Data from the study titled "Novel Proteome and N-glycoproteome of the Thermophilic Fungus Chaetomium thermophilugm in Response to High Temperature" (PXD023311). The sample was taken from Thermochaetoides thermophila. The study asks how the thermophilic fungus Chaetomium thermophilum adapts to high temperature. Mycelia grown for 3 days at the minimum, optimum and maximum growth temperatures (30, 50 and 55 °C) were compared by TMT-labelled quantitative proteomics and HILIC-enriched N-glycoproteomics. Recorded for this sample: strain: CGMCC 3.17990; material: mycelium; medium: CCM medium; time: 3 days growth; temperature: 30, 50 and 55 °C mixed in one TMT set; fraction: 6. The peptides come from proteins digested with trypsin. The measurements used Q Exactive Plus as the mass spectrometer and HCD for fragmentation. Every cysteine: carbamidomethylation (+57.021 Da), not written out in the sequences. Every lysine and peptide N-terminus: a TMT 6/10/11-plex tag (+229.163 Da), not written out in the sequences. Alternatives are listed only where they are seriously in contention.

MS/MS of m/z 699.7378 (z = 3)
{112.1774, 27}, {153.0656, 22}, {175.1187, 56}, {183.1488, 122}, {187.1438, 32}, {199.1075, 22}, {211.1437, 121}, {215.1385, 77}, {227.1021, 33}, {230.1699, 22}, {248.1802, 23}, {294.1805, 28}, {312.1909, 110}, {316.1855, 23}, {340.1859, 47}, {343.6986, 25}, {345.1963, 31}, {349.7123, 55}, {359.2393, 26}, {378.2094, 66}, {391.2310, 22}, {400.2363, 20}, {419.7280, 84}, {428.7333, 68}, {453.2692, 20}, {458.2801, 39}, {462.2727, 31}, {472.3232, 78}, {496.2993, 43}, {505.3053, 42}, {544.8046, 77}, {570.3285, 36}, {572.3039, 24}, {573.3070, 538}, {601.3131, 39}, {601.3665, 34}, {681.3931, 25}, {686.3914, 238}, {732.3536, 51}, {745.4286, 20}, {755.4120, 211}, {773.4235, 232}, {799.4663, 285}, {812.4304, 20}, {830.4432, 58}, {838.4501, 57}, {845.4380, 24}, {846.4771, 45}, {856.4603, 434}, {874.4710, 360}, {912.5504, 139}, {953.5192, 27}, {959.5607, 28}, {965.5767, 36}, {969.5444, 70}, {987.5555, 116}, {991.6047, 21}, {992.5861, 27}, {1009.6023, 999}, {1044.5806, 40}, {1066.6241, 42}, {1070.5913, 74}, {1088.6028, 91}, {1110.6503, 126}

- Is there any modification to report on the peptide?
  No, nothing to report.

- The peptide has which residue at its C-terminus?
  Residue: arginine (R).

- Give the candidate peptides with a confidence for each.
  DLDISTLTPLTPEIIAR 0.99

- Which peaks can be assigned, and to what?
  y1 (175.1187), internal-PL-CO (183.1488), internal-TL-CO (187.1438), internal-TP (199.1075), internal-PL (211.1437), internal-TL (215.1385), internal-PE (227.1021), tag ion (230.1699), internal-LTP-H2O (294.1805), internal-LTP (312.1909), internal-TLT (316.1855), internal-PEI (340.1859), b1 (345.1963), y6++ (349.7123), y3 (359.2393), y7-H2O++ (391.2310), y7++ (400.2363), internal-PEII (453.2692), b2 (458.2801), y4 (472.3232), y9-H2O++ (496.2993), y9++ (505.3053), b3 (573.3070), y5 (601.3665), y6-NH3 (681.3931), b4 (686.3914), a5 (745.4286), b5-H2O (755.4120), b5 (773.4235), y7 (799.4663), a6 (846.4771), b6-H2O (856.4603), b6 (874.4710), y8 (912.5504), a7 (959.5607), b7-H2O (969.5444), b7 (987.5555), y9 (1009.6023), b8-H2O (1070.5913), b8 (1088.6028), y10 (1110.6503)

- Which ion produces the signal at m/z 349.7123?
  Identity of m/z 349.7123: y6++ - the last 6 residues (PEIIAR), charge 2+.

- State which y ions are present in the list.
  y1, y3, y4, y5, y6, y7, y8, y9 and y10.

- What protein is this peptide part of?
  Eukaryotic translation initiation factor 2 subunit gamma (CTHT_0054370, G0SBQ1, Chaetomium thermophilum), residues 67 to 83.

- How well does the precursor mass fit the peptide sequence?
  The m/z should be 699.7383 in theory, so the error is -0.8 ppm.